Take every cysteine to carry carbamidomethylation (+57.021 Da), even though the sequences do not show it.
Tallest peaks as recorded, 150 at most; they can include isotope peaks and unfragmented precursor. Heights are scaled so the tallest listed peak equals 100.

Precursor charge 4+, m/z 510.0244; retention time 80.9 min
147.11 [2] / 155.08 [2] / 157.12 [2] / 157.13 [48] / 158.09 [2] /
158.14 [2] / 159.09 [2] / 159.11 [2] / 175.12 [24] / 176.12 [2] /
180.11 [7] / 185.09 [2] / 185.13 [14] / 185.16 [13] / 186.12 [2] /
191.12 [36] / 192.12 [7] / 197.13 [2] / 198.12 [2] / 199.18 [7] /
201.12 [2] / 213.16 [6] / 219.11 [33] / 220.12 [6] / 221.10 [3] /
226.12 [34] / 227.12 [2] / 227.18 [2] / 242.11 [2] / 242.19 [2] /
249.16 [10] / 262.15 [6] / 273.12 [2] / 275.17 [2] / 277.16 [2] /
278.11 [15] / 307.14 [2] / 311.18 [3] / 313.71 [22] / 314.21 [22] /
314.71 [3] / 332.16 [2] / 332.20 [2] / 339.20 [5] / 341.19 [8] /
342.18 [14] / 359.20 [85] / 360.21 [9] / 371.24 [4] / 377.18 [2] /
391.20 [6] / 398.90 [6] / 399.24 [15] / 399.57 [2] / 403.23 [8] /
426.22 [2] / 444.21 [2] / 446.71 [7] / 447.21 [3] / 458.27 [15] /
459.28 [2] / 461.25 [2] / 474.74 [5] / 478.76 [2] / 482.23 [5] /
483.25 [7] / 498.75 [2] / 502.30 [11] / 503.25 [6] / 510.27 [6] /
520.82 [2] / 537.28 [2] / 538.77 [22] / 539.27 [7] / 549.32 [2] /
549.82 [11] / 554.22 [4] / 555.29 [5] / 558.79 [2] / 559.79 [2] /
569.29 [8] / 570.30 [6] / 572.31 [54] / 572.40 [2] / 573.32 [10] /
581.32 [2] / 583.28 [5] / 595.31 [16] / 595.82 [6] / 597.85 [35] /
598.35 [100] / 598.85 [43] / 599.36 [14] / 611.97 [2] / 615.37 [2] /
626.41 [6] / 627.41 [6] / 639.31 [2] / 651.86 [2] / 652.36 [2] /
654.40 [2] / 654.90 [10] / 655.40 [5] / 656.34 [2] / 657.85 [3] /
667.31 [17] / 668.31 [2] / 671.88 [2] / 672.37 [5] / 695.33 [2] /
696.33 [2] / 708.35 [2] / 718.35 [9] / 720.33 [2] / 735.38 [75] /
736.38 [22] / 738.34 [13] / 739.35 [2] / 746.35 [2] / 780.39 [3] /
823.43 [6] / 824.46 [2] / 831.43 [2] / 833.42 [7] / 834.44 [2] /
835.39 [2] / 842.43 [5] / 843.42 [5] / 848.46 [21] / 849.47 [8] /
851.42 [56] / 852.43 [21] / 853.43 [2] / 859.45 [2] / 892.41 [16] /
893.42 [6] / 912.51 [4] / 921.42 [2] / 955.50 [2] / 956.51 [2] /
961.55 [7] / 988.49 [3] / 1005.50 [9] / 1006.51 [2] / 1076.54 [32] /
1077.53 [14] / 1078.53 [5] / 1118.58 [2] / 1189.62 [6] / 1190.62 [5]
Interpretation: AIAEHTDLPQILYNVPSR, almost certain, 99%
Formula: C91H145N25O28
Explained intensity: 53%
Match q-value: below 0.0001
From protein: 4-hydroxy-tetrahydrodipicolinate synthase (dapA, P63944)
Precursor neutral mass: 2036.068 Da
Peak assignments: 175.12 is y1 +R, 262.15 is y2 +S, 359.20 is y3 +P, 180.11 is y3^2+, 458.27 is y4 +V, 572.31 is y5 +N, 735.38 is y6 +Y, 848.46 is y7 +L, 961.55 is y8 +I, 185.13 is b2 +AI, 738.34 is b7, 851.42 is b8 +L, 426.22 is b8^2+, 474.74 is b9^2+ +P, 1076.54 is b10 +Q, 538.77 is b10^2+, 1189.62 is b11 +I, 595.31 is b11^2+, 651.86 is b12^2+ +L, 158.09 is y1-NH3, 341.19 is y3-H2O, 342.18 is y3-NH3, 555.29 is y5-NH3, 718.35 is y6-NH3, 831.43 is y7-NH3, 720.33 is b7-H2O, 833.42 is b8-H2O, 157.13 is a2, 823.43 is a8, 185.09 is internal PS, 197.13 is internal VP, 198.12 is internal PQ-CO, 199.18 is internal IL-CO, 226.12 is internal PQ, 227.18 is internal IL, 249.16 is internal LY-CO, 277.16 is internal LY, 278.11 is internal YN, 339.20 is internal LPQ, 377.18 is internal YNV, 391.20 is internal LYN, 158.14 is a2 M+1, 176.12 is y1 M+1, 227.12 is internal PQ M+1, 360.21 is y3 M+1, 459.28 is y4 M+1, 539.27 is b10^2+ M+1, 573.32 is y5 M+1, 595.82 is b11^2+ M+1, 652.36 is b12^2+ M+1, 736.38 is y6 M+1, 739.35 is b7 M+1, 849.47 is y7 M+1, 852.43 is b8 M+1, 853.43 is b8 M+2, 1190.62 is b11 M+1

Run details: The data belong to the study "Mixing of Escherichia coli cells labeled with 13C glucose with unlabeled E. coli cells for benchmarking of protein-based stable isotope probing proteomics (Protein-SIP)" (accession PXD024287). Sample source (organism): Escherichia coli. Experimental condition: strain: K-12; material: cell pellet; medium: M9 minimal medium with glucose. Proteins were cut into peptides with trypsin. The fragmentation method was HCD, and the measurements were made on Q Exactive Plus.